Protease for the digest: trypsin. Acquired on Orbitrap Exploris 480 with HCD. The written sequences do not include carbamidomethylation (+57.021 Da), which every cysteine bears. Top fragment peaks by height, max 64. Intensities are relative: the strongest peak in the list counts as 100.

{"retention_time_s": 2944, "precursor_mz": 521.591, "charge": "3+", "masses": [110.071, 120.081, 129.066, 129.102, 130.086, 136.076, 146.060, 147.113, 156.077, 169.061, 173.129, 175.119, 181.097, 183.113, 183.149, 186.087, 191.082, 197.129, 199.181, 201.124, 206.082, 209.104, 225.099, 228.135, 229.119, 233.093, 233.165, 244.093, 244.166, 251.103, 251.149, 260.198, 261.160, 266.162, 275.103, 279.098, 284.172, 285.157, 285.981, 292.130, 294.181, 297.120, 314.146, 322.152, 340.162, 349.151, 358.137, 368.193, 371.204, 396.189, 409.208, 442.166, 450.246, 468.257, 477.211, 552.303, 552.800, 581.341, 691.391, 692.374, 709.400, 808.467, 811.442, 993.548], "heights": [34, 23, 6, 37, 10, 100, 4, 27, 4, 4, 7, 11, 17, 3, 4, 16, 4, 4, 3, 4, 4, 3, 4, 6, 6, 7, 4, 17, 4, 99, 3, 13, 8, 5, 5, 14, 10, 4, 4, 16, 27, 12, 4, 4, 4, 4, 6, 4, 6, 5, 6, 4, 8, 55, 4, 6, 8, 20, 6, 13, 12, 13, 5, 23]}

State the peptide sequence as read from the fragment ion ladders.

For precursor m/z 521.591 and charge 3+: neutral mass 1561.751 Da.

y fragments, read from the C-terminus, starting with one water and one proton (19.018):
y1 147.113: +128.095 = K
y2 284.172: +137.059 = H
y3 371.204: +87.032 = S
y4 468.257: +97.053 = P
y5 581.341: +113.084 = L/I
y6 709.400: +128.059 = Q
y7 808.467: +99.067 = V
y9 993.548: +185.081 = a mass that would fit A + N, or G + Q
MH+ minus the last y ion: 569.21 = a gap (residues unknown)

From the N-terminus, the b series, with one proton (1.007) as its origin:
b2 279.098: +278.091 = a mass that would fit D + Y, or F + M, or M + M(+15.99)
b3 442.166: +163.068 = Y

Given the precursor mass, the b ion at 442.166 and the y ion at 993.548 break bonds that are 128.05 apart: Q

Putting the steps together: <gap 278.091>YQ<gap 185.081>VQLPSHK. This is not a full sequence. Each L may be isoleucine.

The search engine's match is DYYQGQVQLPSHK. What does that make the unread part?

278.091 Da is DY, whose residues add up to 278.090.
185.081 Da is GQ, whose residues add up to 185.080.
Peptide mass: 1561.753 Da (calculated).

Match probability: 0.99
Ion assignments: 136.076 Imm-Y, 251.103 a2, 468.257 y4, 129.102 y1-H2O, 110.071 Imm-H, 147.113 y1, 993.548 y9, 581.341 y5, 292.130 internal YQ, 186.087 internal QG, 279.098 b2, 808.467 y7, 692.374 y6-NH3, 709.400 y6, 284.172 y2, 130.086 y1-NH3, 552.800 y10-H2O²⁺ 13C, 450.246 y4-H2O, 552.303 y10-H2O²⁺, 371.204 y3, 691.391 y6-H2O, 228.135 internal QV, 266.162 y2-H2O, 314.146 internal QGQ, 349.151 internal YQG, 442.166 b3, 285.157 internal GQV, 477.211 internal YQGQ, 225.099 internal SH, 322.152 internal PSH